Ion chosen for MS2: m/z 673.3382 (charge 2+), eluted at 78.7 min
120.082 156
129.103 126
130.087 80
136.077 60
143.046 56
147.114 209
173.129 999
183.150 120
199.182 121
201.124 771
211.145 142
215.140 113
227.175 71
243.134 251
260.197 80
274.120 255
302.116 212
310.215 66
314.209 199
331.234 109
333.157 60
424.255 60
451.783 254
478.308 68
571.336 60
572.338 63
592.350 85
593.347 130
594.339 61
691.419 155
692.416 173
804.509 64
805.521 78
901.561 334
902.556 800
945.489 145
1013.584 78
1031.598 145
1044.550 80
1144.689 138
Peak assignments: 129.103: y1-H2O, 130.087: y1-NH3, 147.114: y1, 260.197: y2, 274.120: a2, 302.116: b2, 314.209: y3-NH3, 331.234: y3, 945.489: y8, 1044.550: y9
Peptide matches:
  DWVENELEALK | firm, 99%
Chemical formula: C60H92N14O21; Error: +4.2 ppm; Share of listed intensity explained: 21%; Bond coverage: 5 of 10; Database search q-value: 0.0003; Organism: Saccharomyces cerevisiae; Order taken from the database: D1-W2, E4-E8

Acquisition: Biological source: Saccharomyces cerevisiae. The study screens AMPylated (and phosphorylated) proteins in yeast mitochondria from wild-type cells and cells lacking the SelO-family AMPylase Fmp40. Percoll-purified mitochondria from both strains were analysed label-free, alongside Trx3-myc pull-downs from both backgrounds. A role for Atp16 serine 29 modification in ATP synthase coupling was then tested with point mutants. Sample conditions: material: mitochondria; genotype: fmp40 deletion; method: Orbitrap Exploris 480, DDA positive mode. The digesting enzyme was trypsin. The technique used to fragment the peptides was HCD.